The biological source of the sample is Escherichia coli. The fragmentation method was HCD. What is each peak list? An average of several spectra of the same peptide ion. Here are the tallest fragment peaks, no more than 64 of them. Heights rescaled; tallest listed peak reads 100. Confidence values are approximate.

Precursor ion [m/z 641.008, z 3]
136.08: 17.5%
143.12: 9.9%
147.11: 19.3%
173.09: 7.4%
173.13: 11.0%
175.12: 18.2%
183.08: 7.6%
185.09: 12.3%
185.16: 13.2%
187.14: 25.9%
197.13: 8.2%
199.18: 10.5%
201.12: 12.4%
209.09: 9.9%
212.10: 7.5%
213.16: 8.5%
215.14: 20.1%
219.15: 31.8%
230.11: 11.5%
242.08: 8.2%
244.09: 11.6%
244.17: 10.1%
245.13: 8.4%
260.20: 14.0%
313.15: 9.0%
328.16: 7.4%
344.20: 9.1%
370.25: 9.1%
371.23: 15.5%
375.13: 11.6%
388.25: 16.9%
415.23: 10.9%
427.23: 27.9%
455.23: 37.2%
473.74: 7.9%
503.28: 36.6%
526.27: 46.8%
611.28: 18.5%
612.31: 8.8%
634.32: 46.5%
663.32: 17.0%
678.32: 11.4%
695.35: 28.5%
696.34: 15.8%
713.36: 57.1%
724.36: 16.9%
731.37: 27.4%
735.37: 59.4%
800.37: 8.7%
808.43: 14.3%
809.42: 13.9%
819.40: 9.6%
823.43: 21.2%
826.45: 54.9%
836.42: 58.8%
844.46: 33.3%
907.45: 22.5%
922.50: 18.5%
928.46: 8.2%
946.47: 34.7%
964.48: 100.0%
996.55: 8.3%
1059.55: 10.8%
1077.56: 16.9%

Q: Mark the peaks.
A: 147.11 [y1]; 173.09 [int AT]; 187.14 [int TL-CO]; 197.13 [int TL-H2O]; 209.09 [b2-NH3]; 212.10 [int GAT-H2O]; 215.14 [int TL]; 230.11 [int GAT]; 244.09 [int DQ]; 245.13 [int PF]; 260.20 [y2]; 344.20 [int PFV]; 370.25 [y3-H2O]; 371.23 [y3-NH3]; 375.13 [int MDQ]; 388.25 [y3]; 415.23 [int PFVA]; 455.23 [b4-NH3]; 473.74 [y9-H2O++]; 503.28 [y4]; 526.27 [b5-NH3]; 612.31 [b6-H2O]; 634.32 [y5]; 713.36 [b7-H2O]; 731.37 [b7]; 735.37 [y6]; 826.45 [b8-H2O]; 836.42 [y7]; 844.46 [b8]; 907.45 [y8]; 946.47 [y9-H2O]; 964.48 [y9]; 996.55 [b10-H2O]; 1059.55 [y10-H2O]; 1077.56 [y10]

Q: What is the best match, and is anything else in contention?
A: QPFVASTLLGATTMDQLK (very strong)

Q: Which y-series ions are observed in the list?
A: y1, y2, y3, y4, y5, y6, y7, y8, y9 and y10.

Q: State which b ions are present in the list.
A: b7 and b8.